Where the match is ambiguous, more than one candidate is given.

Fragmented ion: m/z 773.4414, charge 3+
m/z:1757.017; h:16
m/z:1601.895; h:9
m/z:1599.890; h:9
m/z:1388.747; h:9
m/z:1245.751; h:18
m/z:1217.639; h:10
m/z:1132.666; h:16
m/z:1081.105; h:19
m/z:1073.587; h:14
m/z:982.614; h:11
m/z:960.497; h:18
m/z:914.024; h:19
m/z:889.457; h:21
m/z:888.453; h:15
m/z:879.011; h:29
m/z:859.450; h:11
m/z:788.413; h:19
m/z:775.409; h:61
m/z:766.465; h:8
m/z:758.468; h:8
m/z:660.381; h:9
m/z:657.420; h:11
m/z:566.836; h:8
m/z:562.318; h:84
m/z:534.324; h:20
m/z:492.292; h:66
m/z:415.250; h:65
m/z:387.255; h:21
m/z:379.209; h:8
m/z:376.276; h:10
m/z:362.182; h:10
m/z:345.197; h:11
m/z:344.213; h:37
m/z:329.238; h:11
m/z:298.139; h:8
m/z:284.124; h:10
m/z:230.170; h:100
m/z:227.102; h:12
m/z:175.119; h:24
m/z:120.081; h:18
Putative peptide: [TMT6plex]-NAFPEATIIK[TMT6plex]PADIFGR (very strong, 99%)
Theoretical neutral mass: 2317.3200 Da
Error: -7.6 ppm
Bonds covered: 12 of 16
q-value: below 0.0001
Stretches of unproven order: P4-E5, P11-D13, F15-G16
Interpreted peaks:
120.081 → imm F
175.119 → y1+
227.102 → int PE
230.170 → tag ion
284.124 → int PAD
298.139 → int PEA
344.213 → b1+
362.182 → y3-NH3+
379.209 → y3+
387.255 → a2+
415.250 → b2+
492.292 → y4+
534.324 → a3+
562.318 → b3+
566.836 → y8++
775.409 → y7+
788.413 → b5+
859.450 → b6+
879.011 → y14++
914.024 → b13++
960.497 → b7+
1073.587 → b8+
1132.666 → y8+
1245.751 → y9+
1757.017 → y14+

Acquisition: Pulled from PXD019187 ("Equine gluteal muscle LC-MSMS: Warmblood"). Sample organism: Equus caballus. The sample: strain: Warmblood; material: gluteus medius muscle; mixed groups: myofibrillar myopathy and control horses in one TMT10 set; extract: RIPA buffer protein extract, tryptic peptides. Protease for the digest: trypsin. Spectra from Q Exactive HF.